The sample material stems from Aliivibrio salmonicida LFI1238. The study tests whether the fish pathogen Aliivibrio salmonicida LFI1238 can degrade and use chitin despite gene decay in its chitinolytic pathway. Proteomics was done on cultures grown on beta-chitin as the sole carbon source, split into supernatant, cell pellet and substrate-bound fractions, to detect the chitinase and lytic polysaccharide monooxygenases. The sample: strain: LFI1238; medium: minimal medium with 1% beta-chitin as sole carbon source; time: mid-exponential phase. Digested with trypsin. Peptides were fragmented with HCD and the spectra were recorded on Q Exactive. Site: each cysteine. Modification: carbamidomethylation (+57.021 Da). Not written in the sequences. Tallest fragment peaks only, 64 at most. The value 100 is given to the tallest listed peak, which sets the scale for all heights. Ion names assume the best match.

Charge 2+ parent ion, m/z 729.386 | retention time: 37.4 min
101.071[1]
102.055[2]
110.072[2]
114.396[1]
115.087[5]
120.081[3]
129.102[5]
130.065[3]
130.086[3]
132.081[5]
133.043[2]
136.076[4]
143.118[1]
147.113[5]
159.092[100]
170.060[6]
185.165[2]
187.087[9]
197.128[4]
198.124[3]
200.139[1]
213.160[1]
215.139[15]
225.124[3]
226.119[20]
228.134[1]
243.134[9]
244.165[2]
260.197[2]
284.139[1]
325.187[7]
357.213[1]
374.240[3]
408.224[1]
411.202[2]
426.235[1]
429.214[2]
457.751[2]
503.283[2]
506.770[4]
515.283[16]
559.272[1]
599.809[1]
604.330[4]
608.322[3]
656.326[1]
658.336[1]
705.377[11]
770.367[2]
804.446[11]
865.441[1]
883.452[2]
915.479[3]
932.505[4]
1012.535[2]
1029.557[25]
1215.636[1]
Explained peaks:
101.071  imm(Q)
102.055  a1
129.102  y1-H2O
130.086  y1-NH3
147.113  y1
159.092  imm(W)
198.124  int PQ-CO
200.139  int QV-CO
215.139  a2
225.124  b2-H2O
226.119  int PQ
228.134  int QV
243.134  b2
260.197  y2
284.139  int WP
325.187  int PQV
357.213  y3-NH3
374.240  y3
411.202  b3-H2O
426.235  int PQVT
429.214  b3
457.751  y8-H2O++
503.283  y4
506.770  y9-NH3++
515.283  y9++
599.809  y10-NH3++
604.330  y5
608.322  y10++
656.326  int PQVTTE
705.377  y6
804.446  y7
915.479  y8-NH3
932.505  y8
1012.535  y9-NH3
1029.557  y9
1215.636  y10
Likeliest peptide: ELWPQVTTENLK (prob. 0.99)
Formula: C66H104N16O21 | Theoretical neutral mass: 1456.7562 Da | Intensity explained: 83% | Backbone bonds with an ion: 10 of 11 | Protein match: Enoyl-[acyl-carrier-protein] reductase [NADH] (fabV, B6EHQ2) | Residues: 349-360